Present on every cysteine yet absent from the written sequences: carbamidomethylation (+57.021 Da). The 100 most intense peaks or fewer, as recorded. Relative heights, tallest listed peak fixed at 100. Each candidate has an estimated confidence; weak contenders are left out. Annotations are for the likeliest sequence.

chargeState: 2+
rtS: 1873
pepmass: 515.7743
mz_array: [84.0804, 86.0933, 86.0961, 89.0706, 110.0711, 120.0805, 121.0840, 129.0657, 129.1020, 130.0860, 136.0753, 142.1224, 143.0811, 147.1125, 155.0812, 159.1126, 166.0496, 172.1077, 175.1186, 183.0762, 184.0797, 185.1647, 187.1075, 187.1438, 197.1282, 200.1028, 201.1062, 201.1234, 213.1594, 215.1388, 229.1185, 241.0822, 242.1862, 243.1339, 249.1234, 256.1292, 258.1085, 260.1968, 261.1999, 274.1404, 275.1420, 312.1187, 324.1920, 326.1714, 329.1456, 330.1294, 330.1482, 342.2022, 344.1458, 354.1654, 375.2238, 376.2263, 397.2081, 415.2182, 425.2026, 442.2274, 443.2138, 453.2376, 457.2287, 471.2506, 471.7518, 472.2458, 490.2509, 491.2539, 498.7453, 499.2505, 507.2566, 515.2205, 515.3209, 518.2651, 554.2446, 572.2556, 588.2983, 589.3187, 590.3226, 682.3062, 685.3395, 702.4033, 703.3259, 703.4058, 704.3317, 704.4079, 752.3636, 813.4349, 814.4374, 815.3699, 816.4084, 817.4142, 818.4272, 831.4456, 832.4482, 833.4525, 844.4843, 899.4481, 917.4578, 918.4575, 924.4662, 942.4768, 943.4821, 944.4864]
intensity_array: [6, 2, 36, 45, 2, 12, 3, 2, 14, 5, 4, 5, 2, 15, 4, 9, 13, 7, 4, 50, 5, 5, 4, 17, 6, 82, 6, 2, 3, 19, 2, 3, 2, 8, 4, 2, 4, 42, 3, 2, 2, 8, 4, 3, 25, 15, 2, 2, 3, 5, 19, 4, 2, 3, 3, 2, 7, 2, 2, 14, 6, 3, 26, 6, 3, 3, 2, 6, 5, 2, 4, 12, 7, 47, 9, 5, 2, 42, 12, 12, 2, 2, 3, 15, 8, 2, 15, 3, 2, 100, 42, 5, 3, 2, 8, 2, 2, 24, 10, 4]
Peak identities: 147.1125 is y1 +K; 260.1968 is y2 +L; 375.2238 is y3 +D; 490.2509 is y4 +D; 589.3187 is y5 +V; 702.4033 is y6 +I; 831.4456 is y7 +E; 200.1028 is b2 +AQ; 329.1456 is b3 +E; 442.2274 is b4 +I; 129.1020 is y1-18; 130.0860 is y1-17; 242.1862 is y2-18; 813.4349 is y7-18; 942.4768 is y8-17; 471.2506 is y8-18^2; 183.0762 is b2-17; 312.1187 is b3-17; 425.2026 is b4-17; 172.1077 is a2; 507.2566 is parent-17^2; 185.1647 is int. IV-28; 201.1234 is int. DL-28; 213.1594 is int. IV; 229.1185 is int. DL; 243.1339 is int. EI; 258.1085 is int. QE; 324.1920 is int. EIV-18; 330.1294 is int. VDD; 342.2022 is int. EIV; 344.1458 is int. DDL; 443.2138 is int. IVDD; 457.2287 is int. EIVD; 84.0804 is immonium K-17; 86.0961 is immonium L/I; 184.0797 is b2-17 iso1; 201.1062 is b2 iso1; 261.1999 is y2 iso1; 330.1482 is b3 iso1; 376.2263 is y3 iso1; 471.7518 is y8-18^2 iso1; 491.2539 is y4 iso1; 590.3226 is y5 iso1; 703.4058 is y6 iso1; 704.4079 is y6 iso2; 814.4374 is y7-18 iso1; 832.4482 is y7 iso1; 833.4525 is y7 iso2; 943.4821 is y8-17 iso1; 944.4864 is y8-17 iso2
Sequence: AQEIVDDLK [confident, 99%]
Molecular formula: C44H75N11O17
Monoisotopic mass: 1029.5342 Da
Precursor error: -0.2 ppm
Explained intensity: 73%
Bond coverage: 7 of 8
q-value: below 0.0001
Protein match: Glycine--tRNA ligase (glyQS, A0A2G8IB27)
Order not fixed by the main ion series: A1-Q2
Probably mixed in: ITLDAPGTDK (2+), giving 215.1388 is b2; 588.2983 is y6; 703.3259 is y7; 816.4084 is y8; 917.4578 is y9

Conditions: The sample originates from Prevotella intermedia ATCC 25611 = DSM 20706. The sample: strain: ATCC 25611. Enzyme used for proteolysis: trypsin. The instrument was Orbitrap Fusion Lumos.